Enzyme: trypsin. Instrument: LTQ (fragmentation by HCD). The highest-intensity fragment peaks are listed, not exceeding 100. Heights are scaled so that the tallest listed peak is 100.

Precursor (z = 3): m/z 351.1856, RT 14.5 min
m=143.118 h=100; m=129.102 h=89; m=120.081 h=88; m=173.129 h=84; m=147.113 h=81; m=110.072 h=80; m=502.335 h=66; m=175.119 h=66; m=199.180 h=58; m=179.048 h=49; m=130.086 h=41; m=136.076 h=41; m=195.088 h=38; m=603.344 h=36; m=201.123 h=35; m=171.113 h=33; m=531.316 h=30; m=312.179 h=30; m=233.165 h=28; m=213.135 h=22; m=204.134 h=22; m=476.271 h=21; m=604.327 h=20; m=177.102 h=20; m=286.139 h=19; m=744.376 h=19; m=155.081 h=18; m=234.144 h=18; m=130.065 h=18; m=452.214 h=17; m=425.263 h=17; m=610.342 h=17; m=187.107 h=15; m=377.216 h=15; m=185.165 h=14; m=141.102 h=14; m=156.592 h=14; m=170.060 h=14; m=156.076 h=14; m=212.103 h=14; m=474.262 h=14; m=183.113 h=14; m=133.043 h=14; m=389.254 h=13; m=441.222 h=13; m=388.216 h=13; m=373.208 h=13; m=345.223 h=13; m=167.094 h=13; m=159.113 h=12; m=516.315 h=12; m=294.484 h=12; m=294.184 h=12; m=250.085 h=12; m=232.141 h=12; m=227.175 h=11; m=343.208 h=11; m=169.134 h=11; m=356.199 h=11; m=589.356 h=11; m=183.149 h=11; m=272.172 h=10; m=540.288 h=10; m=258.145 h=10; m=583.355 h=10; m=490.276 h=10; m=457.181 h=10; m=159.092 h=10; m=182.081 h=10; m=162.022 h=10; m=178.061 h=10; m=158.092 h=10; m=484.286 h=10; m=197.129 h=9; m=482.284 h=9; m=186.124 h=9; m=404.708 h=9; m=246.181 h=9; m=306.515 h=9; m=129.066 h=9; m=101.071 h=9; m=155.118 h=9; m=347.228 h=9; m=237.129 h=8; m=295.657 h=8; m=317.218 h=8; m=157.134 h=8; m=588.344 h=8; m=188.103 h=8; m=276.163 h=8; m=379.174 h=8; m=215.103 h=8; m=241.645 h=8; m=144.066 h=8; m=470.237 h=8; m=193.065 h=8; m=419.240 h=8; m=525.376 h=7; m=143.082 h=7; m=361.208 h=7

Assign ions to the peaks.
ion	m/z
a2	143.118
F immonium	120.081
H immonium	110.072
y1	175.119
b2	171.113
y2	312.179
y3^2	213.135
y6	744.376
y3	425.263
y2^2	156.592
y7^2	441.222
y7^3	294.484
y4	540.288
int(HGFD)	457.181
y1-NH3	158.092

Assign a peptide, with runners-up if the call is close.
IGHGFDLHR (99%)